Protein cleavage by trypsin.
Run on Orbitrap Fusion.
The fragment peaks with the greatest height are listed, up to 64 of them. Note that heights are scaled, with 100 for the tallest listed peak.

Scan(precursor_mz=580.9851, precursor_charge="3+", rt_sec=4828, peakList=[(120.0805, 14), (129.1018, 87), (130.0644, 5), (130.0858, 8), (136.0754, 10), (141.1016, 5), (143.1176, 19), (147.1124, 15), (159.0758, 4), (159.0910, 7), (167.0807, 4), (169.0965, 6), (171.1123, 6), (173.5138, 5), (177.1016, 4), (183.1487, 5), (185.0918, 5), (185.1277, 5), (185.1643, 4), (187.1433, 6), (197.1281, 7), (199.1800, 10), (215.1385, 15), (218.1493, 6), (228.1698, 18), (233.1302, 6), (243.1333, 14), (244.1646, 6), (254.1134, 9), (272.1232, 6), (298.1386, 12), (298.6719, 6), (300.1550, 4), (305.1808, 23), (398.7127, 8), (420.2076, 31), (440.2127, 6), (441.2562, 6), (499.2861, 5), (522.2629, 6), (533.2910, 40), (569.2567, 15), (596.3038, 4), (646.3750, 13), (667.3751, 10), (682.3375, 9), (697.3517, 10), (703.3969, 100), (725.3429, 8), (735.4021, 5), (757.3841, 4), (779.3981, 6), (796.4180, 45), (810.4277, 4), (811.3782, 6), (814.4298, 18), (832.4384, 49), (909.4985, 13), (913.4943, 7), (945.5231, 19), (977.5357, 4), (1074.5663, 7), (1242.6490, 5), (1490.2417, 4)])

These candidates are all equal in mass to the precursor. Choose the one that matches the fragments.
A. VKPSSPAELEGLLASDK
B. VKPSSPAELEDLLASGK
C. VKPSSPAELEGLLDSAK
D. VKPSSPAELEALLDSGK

C = VKPSSPAELEGLLDSAK. Matched b and y ions: 17 for A, 14 for B, 19 for C and 14 for D.

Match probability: 99%
What each peak is:
129.10  y1-H2O
130.09  y1-NH3
141.10  internal PA-CO
143.12  internal GL-CO
147.11  y1
159.08  internal SA
167.08  internal PS-H2O
169.10  internal PA
171.11  internal GL
185.09  internal PS
215.14  internal EL-CO
218.15  y2
228.17  b2
243.13  internal EL
254.11  internal PSS-H2O
272.12  internal PSS
298.14  internal PAE
298.67  b6++
300.16  internal LEG
305.18  y3
398.71  b8++
420.21  y4
440.21  internal PSSPA
499.29  b5
533.29  y5
569.26  internal PSSPAE
646.38  y6
667.38  b7
703.40  y7
757.38  y15++
779.40  b8-NH3
796.42  b8
814.43  y8-H2O
832.44  y8
909.50  b9
945.52  y9
1074.57  y10
1242.65  y12